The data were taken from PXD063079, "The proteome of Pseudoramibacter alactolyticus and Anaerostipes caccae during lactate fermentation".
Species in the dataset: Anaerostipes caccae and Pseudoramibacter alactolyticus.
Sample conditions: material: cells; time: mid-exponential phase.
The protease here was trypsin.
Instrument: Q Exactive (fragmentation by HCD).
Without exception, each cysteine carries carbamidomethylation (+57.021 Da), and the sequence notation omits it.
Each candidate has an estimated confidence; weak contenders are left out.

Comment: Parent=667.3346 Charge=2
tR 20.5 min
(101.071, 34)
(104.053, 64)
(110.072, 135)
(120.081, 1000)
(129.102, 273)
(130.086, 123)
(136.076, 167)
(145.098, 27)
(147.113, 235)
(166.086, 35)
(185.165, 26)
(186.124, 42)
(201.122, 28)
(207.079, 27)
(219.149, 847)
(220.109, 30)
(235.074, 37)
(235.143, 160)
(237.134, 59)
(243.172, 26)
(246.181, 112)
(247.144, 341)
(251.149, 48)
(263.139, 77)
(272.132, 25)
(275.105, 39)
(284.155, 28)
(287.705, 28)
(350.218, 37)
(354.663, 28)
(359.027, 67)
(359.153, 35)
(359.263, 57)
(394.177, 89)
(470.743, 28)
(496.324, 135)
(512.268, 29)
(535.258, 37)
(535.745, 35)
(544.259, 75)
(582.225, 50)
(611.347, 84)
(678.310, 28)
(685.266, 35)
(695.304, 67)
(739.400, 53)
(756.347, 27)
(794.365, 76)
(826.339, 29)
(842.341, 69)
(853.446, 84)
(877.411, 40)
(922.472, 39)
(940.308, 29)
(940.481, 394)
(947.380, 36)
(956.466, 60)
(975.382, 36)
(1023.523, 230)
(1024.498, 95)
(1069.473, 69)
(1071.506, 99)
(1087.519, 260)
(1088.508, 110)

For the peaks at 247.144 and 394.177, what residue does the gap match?
The gap comes to 147.033. The residue that fits is methionine (M) with oxidation, residue mass 147.035.

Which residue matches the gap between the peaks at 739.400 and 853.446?
The spacing comes out at 114.046. That corresponds to asparagine (N), residue mass 114.043.

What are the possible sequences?
FVM[+15.9949]SNQDHLVK
P(correct): 99%

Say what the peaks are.
imm(Q) 101.071 | imm(M) 104.053 | imm(H) 110.072 | imm(F) 120.081 | y1-H2O 129.102 | y1-NH3 130.086 | y1 147.113 | int M[+15.9949]S-CO 207.079 | a2 219.149 | int M[+15.9949]S 235.074 | y2 246.181 | b2 247.144 | int HL 251.149 | int HLV 350.218 | y3 359.263 | b3 394.177 | y8++ 470.743 | y4 496.324 | y9-H2O++ 535.258 | b9-H2O++ 535.745 | y9++ 544.259 | y5 611.347 | y6 739.400 | y7 853.446 | y8-H2O 922.472 | y8 940.481 | b8 975.382 | y9-CH4SO 1023.523 | y9 1087.519

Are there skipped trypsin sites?
It has none.

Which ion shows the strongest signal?
Assignment for m/z 120.081: imm(F), i.e. the immonium ion of phenylalanine.

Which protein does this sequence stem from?
Pyruvate:ferredoxin oxidoreductase (nifJ, E6MEU9, Pseudoramibacter alactolyticus), residues 954 to 964.